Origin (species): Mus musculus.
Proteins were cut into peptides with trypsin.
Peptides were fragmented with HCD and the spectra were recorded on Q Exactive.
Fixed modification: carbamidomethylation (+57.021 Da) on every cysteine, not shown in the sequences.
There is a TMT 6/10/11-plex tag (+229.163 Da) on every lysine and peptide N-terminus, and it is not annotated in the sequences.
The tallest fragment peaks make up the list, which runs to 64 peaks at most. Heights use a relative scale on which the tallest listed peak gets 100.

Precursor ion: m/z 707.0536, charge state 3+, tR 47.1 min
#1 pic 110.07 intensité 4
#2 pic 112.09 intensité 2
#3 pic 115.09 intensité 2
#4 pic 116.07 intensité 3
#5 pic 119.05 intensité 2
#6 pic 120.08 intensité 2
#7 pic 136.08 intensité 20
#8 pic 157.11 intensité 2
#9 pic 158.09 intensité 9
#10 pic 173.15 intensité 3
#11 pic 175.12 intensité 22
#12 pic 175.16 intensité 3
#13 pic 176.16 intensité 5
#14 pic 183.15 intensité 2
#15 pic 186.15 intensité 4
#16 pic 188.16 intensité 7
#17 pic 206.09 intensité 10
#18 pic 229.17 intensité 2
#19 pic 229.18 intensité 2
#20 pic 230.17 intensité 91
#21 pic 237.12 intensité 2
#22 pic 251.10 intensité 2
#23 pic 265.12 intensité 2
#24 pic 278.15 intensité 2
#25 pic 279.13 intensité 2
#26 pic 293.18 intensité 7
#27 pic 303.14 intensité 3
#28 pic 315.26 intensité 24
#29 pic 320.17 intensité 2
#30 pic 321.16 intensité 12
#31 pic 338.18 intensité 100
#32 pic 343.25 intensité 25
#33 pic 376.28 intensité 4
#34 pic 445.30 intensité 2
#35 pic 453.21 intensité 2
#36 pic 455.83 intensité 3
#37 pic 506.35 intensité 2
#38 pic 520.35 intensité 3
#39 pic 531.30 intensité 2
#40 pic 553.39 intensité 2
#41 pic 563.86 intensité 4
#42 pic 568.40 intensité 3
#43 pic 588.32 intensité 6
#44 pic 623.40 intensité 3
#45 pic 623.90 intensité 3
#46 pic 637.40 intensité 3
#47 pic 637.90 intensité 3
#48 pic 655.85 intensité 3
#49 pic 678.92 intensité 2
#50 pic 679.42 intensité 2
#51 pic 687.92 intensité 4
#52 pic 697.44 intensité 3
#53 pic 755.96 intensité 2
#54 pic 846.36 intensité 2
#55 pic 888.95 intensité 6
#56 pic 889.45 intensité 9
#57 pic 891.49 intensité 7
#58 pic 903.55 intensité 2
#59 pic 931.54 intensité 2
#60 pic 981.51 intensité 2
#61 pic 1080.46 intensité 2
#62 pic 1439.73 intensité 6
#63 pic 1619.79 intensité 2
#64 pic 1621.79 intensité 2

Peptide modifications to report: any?
No.

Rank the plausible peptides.
LPLKESFTYEDYR, probability 99%

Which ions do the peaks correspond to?
112.09 imm R-NH3
120.08 imm F
136.08 imm Y
157.11 y1-H2O
158.09 y1-NH3
175.12 y1
230.17 cleaved tag
237.12 int(TY-CO)
265.12 int(TY)
315.26 a1
320.17 y2-H2O
321.16 y2-NH3
338.18 y2
343.25 b1
453.21 y3
455.83 b4(2+)
520.35 b5(2+)
553.39 b3
563.86 b6(2+)
568.40 int(PLK)
637.40 b7(2+)
637.90 b7(2+) isotope
678.92 b8-H2O(2+)
679.42 b8-H2O(2+) isotope
687.92 b8(2+)
697.44 int(PLKE)
846.36 y6
888.95 y12(2+)
889.45 y12(2+) isotope
891.49 b11(2+)
931.54 int(PLKESF)
1080.46 y8

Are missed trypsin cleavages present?
1, located after K4.

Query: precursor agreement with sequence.
Referenced to the computed m/z of 707.0540, the error is -0.6 ppm.